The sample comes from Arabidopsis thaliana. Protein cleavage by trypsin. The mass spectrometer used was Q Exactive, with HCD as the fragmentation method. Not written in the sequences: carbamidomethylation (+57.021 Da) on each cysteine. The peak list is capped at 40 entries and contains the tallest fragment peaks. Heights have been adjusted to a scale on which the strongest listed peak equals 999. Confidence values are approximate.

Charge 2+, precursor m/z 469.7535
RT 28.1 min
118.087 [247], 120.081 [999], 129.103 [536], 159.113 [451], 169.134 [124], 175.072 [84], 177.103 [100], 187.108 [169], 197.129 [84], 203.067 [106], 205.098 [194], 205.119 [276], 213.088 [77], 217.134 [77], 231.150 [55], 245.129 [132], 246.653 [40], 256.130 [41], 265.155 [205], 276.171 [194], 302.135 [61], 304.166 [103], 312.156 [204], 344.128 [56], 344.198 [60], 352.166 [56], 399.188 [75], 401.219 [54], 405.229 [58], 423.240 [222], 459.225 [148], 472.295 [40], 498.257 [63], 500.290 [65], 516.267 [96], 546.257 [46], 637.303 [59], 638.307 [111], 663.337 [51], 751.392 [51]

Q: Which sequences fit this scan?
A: FKFPVDSV (confidence 0.95)

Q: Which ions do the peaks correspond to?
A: 118.087 = y(1)+ | 120.081 = Imm-F | 169.134 = PV-CO internal | 175.072 = DS-CO internal | 187.108 = y(2)-H2O+ | 197.129 = PV internal | 203.067 = DS internal | 205.119 = y(2)+ | 217.134 = FP-CO internal | 245.129 = FP internal | 276.171 = b(2)+ | 302.135 = y(3)-H2O+ | 312.156 = PVD internal | 344.198 = FPV internal | 399.188 = PVDS internal | 405.229 = b(3)-H2O+ | 423.240 = b(3)+ | 459.225 = FPVD internal | 472.295 = KFPV internal | 498.257 = y(5)-H2O+ | 516.267 = y(5)+ | 663.337 = y(6)+

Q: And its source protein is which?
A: Small ribosomal subunit protein uS3z (RPS3A, Q9SIP7), residues 77 to 84 (shared; other genes: 1).